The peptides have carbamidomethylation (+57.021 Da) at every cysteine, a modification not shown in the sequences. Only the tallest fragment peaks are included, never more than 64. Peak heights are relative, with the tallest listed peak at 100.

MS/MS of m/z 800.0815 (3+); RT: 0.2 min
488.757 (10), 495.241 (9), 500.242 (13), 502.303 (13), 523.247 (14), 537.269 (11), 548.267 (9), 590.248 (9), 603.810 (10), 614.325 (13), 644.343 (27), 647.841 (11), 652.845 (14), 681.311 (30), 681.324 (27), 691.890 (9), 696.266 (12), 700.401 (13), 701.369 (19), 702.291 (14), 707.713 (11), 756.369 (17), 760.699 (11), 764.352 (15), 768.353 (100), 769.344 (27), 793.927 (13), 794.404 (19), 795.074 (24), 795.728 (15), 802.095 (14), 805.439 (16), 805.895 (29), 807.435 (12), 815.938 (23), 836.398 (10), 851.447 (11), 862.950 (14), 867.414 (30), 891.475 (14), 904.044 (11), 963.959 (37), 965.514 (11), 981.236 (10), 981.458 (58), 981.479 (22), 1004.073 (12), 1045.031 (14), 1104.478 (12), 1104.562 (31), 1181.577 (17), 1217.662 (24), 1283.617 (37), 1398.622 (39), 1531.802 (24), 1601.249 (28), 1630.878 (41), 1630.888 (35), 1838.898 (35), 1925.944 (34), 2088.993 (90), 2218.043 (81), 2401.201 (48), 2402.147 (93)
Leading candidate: KIDTFTVNGQLSINVSGTGFDGK
Estimated confidence: 0.90
PTMs: none
Precursor mass error: +2.1 ppm
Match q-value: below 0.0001
Residues the ladder does not order: K1-V7, N8-G9, G17-T18, G19-K23
What each peak is:
523.247 y5
681.324 y7
768.353 y8
867.414 y9
981.458 y10
1181.577 y12
647.841 y13^2+
805.439 b7
488.757 b9^2+
1104.562 b10
1217.662 b11
652.845 b12^2+
1531.802 b14
1630.878 b15
815.938 b15^2+
644.343 b12-NH3^2+
807.435 b15-NH3^2+
794.404 prec-NH3^3+

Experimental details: Sample species: Chryseobacterium nematophagum. Overnight culture supernatants were filtered and proteins precipitated with TCA, then digested with trypsin by FASP. Peptides were run by nanoLC on a C18 Aurora column coupled to a timsTOF HT in DDA-PASEF mode. The sample: material: culture supernatant (secreted proteins); time: overnight culture; extract: TCA precipitation. Protease: trypsin. Tandem mass spectra were obtained on timsTOF HT.